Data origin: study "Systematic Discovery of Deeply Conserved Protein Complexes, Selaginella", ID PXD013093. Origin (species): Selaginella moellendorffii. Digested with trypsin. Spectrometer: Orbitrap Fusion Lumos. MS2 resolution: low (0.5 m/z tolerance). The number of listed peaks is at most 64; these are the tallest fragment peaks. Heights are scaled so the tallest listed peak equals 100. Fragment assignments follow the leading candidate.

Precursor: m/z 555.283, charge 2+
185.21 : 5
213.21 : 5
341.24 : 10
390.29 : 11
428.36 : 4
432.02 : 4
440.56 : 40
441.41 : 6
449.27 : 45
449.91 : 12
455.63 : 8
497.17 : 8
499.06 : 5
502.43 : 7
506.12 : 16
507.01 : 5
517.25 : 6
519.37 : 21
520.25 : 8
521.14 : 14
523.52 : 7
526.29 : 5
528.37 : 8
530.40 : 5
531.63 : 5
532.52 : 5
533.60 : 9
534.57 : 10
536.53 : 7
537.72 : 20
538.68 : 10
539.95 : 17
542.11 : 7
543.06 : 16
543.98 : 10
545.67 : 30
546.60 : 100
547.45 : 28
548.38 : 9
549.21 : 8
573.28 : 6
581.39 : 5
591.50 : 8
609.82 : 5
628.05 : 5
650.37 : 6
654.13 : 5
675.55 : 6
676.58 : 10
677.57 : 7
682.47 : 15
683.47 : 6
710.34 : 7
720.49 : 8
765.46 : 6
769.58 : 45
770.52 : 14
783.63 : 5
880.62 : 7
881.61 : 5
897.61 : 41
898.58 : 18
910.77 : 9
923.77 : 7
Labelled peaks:
- 390.29: y3
- 519.37: y4
- 682.47: y5
- 769.58: y6
- 897.61: y7
- 449.27: y7++
- 506.12: y8++
- 213.21: b2
- 341.24: b3
- 428.36: b4
- 591.50: b5
- 720.49: b6
- 502.43: y4-NH3
- 440.56: y7-H2O++
- 573.28: b5-H2O
- 185.21: a2
- 546.60: precursor-H2O++
- 520.25: y4 M+1
- 683.47: y5 M+1
- 770.52: y6 M+1
- 898.58: y7 M+1
Call: VLQSYESQR 99%
Mods: none
Chemical formula: C47H76N14O17
Monoisotopic mass: 1108.5513 Da
Explained intensity: 53%
Measured neutral mass: 1108.551 Da